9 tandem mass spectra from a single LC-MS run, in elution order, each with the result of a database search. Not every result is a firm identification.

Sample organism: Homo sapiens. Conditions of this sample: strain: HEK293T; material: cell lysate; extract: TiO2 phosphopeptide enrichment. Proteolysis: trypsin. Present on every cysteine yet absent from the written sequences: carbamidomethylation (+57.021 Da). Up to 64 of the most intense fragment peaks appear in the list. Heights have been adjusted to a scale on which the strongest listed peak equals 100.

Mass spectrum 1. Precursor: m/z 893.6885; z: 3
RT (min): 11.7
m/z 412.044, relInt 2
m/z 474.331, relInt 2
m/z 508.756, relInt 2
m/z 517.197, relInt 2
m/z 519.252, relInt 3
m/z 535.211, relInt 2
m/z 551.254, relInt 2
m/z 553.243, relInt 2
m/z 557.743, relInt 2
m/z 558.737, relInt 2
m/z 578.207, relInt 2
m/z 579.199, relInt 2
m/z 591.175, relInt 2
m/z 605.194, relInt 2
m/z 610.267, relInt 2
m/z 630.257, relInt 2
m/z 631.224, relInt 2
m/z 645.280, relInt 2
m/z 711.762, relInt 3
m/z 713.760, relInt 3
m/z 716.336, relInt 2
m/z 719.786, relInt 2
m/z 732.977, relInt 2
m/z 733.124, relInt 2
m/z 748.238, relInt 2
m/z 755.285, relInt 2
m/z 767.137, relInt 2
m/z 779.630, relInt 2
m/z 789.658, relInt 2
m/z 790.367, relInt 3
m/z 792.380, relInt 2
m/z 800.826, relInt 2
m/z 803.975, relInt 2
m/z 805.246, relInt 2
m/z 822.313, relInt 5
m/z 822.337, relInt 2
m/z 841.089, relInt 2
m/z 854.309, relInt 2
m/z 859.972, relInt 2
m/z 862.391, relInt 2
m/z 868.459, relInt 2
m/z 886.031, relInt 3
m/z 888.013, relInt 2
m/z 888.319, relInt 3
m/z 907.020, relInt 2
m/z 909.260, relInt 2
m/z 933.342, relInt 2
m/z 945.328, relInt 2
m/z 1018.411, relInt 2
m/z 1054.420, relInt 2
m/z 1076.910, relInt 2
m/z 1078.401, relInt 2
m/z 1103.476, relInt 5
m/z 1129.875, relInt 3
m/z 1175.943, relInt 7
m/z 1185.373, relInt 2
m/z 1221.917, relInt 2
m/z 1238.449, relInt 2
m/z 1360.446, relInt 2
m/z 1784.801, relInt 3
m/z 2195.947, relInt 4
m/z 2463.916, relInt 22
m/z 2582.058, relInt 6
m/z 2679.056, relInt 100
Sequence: TLNGGSDAQDGNQPQHNGES[Phospho]NEDSK (prob. 30%); TLNGGSDAQDGNQPQHNGESNEDS[Phospho]K (prob. 30%)
Measured neutral mass: 2678.044 Da
Identified fragments (best match): 2679.056 (parent), 1175.943 (y22++), 822.313 (y23+++), 645.280 (b7), 888.013 (parent-NH3+++), 945.328 (y8)

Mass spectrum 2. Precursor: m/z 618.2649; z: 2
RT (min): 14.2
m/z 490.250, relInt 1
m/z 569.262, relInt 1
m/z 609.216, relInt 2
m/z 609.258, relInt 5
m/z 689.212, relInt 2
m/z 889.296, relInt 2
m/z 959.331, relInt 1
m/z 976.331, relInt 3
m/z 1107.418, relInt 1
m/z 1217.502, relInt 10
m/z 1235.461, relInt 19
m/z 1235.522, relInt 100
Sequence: KSY[Phospho]DDAESLK (prob. 85%)
Modified residues: phosphorylation on Y3
Intensity explained: 77%
Species: Homo sapiens
Measured neutral mass: 1234.515 Da
Identified fragments: 1235.522 (parent), 609.258 (parent-H2O++), 976.331 (b8), 889.296 (b7), 689.212 (b5), 1107.418 (y9)

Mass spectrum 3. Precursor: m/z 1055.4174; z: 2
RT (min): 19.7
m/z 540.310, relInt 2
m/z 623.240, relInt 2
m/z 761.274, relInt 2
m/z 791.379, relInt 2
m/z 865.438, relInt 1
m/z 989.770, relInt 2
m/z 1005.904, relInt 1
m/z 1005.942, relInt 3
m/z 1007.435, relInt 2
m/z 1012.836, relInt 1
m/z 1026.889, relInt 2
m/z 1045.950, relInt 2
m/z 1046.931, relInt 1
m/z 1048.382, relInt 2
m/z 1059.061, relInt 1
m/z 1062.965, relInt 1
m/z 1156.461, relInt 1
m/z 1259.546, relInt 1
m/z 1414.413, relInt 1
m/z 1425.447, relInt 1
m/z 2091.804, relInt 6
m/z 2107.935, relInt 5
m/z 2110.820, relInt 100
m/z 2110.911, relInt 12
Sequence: [Gln->pyro-Glu]-QGSEHTY[Phospho]ESCGDGVPAPQK (prob. 45%); [Gln->pyro-Glu]-QGSEHTYES[Phospho]CGDGVPAPQK (prob. 15%)
Measured neutral mass: 2108.820 Da
Identified fragments (best match): 623.240 (b6), 540.310 (y5), 1414.413 (b12)

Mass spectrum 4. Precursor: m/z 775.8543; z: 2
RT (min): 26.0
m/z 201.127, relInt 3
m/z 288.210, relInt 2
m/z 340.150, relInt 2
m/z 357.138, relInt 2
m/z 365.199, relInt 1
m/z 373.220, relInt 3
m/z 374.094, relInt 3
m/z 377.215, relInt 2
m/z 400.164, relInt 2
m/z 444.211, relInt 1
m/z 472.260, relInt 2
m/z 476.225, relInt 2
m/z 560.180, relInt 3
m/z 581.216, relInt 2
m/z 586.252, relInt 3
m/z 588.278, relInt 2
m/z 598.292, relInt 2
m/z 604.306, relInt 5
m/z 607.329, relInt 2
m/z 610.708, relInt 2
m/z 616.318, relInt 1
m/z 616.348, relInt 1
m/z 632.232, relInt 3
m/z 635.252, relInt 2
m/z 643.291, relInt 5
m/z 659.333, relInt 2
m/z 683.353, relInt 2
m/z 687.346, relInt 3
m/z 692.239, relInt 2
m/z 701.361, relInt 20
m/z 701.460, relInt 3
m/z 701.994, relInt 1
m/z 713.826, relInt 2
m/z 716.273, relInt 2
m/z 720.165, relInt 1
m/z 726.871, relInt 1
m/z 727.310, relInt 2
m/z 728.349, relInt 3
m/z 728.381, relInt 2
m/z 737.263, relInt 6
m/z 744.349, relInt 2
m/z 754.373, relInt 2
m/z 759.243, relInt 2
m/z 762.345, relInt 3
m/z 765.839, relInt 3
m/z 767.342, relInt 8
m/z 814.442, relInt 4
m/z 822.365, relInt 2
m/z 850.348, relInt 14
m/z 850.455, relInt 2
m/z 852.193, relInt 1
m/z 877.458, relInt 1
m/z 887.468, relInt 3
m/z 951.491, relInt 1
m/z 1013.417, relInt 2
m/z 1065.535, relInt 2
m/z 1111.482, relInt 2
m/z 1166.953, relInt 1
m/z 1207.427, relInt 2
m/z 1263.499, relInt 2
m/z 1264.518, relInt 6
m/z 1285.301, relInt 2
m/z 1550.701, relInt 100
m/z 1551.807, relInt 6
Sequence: Y[Phospho]IENHIPSNDLR (prob. 99%)
Modified residues: phosphorylation on Y1
Intensity explained: 59%
Species: Homo sapiens
Measured neutral mass: 1549.694 Da
Identified fragments: 1550.701 (parent), 701.361 (y6), 850.348 (b6), 767.342 (parent-NH3++), 737.263 (b5), 604.306 (y5), 814.442 (y7), 1263.499 (b10), 683.353 (y6-H2O), 1065.535 (y9), 726.871 (parent-H3PO4++), 951.491 (y8)

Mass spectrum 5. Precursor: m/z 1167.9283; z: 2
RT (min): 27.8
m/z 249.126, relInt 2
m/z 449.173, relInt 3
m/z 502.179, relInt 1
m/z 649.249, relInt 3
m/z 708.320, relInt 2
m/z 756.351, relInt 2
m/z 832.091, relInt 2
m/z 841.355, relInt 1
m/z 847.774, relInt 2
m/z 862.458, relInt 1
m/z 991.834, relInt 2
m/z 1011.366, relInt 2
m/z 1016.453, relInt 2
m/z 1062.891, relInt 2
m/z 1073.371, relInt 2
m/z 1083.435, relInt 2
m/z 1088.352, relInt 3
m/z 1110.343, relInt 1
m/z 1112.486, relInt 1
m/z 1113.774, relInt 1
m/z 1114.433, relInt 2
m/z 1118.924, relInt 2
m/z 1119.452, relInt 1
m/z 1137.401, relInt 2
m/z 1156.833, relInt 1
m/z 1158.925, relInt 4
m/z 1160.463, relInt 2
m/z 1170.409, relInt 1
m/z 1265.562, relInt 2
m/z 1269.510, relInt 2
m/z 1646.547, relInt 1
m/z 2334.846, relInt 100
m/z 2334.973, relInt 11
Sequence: FEDEGAGFEESS[Phospho]ETGDYEEK (prob. 45%); FEDEGAGFEESSETGDY[Phospho]EEK (prob. 5%)
Measured neutral mass: 2333.842 Da
Identified fragments (best match): 2334.846 (parent), 1158.925 (parent-H2O++), 649.249 (b6), 1118.924 (parent-H3PO4++), 249.126 (a2), 1137.401 (y9), 841.355 (y7)

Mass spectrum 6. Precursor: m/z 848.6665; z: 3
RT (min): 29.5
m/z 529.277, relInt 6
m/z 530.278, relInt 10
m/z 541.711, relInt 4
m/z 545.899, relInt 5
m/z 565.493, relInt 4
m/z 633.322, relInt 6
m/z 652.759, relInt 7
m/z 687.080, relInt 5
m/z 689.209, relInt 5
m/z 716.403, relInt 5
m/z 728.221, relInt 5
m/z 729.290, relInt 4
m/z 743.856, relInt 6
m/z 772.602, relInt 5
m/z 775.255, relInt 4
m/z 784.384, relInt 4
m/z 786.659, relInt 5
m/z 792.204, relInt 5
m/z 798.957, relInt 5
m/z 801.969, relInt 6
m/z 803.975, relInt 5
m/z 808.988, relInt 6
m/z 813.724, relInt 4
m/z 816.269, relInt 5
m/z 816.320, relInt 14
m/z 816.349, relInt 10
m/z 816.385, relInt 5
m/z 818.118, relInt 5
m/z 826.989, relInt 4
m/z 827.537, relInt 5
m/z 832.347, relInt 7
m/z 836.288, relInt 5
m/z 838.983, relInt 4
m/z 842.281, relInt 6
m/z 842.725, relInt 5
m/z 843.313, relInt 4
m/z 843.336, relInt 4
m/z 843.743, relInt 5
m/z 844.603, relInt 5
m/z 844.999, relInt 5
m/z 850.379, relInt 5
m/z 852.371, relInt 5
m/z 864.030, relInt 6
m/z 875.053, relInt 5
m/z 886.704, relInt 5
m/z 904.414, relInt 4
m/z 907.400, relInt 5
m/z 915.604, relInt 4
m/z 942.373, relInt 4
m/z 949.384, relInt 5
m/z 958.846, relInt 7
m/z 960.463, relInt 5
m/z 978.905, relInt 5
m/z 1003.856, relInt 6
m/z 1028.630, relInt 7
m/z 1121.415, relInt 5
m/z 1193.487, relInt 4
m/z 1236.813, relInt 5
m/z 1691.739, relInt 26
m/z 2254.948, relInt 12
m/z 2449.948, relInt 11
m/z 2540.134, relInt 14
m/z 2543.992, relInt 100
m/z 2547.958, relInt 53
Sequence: CEDLDELHYQDTDS[Phospho]DVPEQR (prob. 55%); CEDLDELHYQDT[Phospho]DSDVPEQR (prob. 15%); CEDLDELHY[Phospho]QDTDSDVPEQR (prob. 15%)
Species: Homo sapiens
Measured neutral mass: 2542.978 Da
Identified fragments (best match): 2543.992 (parent), 2254.948 (y18), 958.846 (b15++), 529.277 (y4), 907.400 (y15-H3PO4++), 1121.415 (b18++)

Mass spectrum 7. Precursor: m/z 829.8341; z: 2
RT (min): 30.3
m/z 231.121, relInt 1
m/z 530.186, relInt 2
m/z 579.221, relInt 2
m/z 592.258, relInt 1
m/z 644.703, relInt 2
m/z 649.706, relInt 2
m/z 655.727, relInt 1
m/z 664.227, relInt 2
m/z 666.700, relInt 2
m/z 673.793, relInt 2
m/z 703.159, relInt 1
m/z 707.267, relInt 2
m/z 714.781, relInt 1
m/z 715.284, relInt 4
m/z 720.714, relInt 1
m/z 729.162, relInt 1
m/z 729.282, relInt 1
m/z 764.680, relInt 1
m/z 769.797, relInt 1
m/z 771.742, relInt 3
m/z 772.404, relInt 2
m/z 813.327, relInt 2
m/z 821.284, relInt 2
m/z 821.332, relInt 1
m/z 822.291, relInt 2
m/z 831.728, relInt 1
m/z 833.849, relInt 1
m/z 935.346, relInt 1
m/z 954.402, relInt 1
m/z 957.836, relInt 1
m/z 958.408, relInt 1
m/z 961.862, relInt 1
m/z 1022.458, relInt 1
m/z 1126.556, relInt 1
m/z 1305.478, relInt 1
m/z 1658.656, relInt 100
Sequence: MVIY[Phospho]DLHES[Phospho]TYK (prob. 25%); MVIY[Phospho]DLHESTY[Phospho]K (prob. 25%); MVIY[Phospho]DLHEST[Phospho]YK (prob. 10%)
Measured neutral mass: 1657.654 Da
Identified fragments (best match): 1658.656 (parent), 707.267 (y5), 714.781 (y10++), 231.121 (b2), 821.332 (parent-NH3++)

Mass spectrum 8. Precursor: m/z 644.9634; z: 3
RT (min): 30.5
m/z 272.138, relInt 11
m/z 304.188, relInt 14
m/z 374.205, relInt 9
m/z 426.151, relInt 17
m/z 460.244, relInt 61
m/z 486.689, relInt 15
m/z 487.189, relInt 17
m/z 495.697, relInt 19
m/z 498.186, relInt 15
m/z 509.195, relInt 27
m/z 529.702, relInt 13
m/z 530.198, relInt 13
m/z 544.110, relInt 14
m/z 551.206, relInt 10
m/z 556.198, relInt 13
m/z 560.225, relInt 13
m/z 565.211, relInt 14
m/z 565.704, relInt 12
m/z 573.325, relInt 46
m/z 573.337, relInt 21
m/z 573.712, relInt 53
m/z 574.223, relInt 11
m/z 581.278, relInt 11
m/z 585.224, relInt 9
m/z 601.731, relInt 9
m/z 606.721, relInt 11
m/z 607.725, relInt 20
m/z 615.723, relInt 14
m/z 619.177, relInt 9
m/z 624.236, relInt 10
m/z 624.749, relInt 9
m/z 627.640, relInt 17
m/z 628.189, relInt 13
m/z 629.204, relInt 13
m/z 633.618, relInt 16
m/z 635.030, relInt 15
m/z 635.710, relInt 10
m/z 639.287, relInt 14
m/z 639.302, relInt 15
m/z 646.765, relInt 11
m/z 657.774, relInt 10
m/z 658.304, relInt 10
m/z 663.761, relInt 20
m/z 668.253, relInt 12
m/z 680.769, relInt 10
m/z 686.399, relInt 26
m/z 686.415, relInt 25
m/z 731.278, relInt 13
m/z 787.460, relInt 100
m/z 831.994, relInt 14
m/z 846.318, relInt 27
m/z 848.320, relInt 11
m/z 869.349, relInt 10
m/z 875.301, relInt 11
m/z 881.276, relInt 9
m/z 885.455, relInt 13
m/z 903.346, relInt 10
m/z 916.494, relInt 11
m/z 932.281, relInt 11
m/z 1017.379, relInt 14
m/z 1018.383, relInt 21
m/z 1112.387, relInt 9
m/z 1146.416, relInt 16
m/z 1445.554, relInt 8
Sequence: FRSPY[Phospho]DGNETLLSPEK (prob. 98%)
Modified residues: phosphorylation on Y5
Intensity explained: 43%
Species: Homo sapiens
Measured neutral mass: 1931.868 Da
Identified fragments: 787.460 (y7), 460.244 (y4), 573.712 (b9++), 573.325 (y5), 509.195 (b8++), 846.318 (b6), 686.415 (y6), 1146.416 (b9), 639.287 (parent-NH3+++), 615.723 (b10-NH3++), 565.211 (b9-NH3++), 1017.379 (b8), 731.278 (b5), 916.494 (y8), 624.236 (b10++), 680.769 (b11++), 903.346 (b7)

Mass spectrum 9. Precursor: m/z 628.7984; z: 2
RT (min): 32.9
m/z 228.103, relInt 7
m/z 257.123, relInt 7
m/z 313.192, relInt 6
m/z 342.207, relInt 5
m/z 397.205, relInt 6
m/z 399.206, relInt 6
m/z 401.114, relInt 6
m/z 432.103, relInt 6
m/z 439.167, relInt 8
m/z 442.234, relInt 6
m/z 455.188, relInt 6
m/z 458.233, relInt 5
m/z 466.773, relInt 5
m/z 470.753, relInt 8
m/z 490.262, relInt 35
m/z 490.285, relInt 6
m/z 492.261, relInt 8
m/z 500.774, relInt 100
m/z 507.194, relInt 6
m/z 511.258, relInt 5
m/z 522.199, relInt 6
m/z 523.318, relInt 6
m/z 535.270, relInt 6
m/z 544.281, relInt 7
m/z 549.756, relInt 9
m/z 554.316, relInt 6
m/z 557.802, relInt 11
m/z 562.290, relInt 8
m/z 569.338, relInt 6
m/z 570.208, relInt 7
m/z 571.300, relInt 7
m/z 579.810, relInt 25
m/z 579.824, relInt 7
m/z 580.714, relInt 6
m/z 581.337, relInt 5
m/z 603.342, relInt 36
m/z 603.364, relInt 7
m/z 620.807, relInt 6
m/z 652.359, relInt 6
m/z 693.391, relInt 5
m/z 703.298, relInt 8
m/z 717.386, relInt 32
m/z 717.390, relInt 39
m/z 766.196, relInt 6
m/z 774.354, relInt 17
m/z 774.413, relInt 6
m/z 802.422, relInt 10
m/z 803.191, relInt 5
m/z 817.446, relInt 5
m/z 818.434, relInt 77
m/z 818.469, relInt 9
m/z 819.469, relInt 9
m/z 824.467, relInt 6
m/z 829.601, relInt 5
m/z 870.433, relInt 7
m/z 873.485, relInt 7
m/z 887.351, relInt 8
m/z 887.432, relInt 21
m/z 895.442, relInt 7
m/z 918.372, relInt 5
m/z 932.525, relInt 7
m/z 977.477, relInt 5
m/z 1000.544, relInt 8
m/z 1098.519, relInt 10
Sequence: SAS[Phospho]ITNLSLDR (prob. 98%)
Modified residues: phosphorylation on S3
Intensity explained: 48%
Species: Homo sapiens
Measured neutral mass: 1255.582 Da
Identified fragments: 500.774 (y9-H3PO4++), 818.434 (y7), 717.390 (y6), 603.342 (y5), 490.262 (y4), 579.810 (parent-H3PO4++), 1098.519 (y9), 549.756 (y9++), 1000.544 (y9-H3PO4), 439.167 (b4), 522.199 (b5-H2O), 442.234 (b5-H3PO4)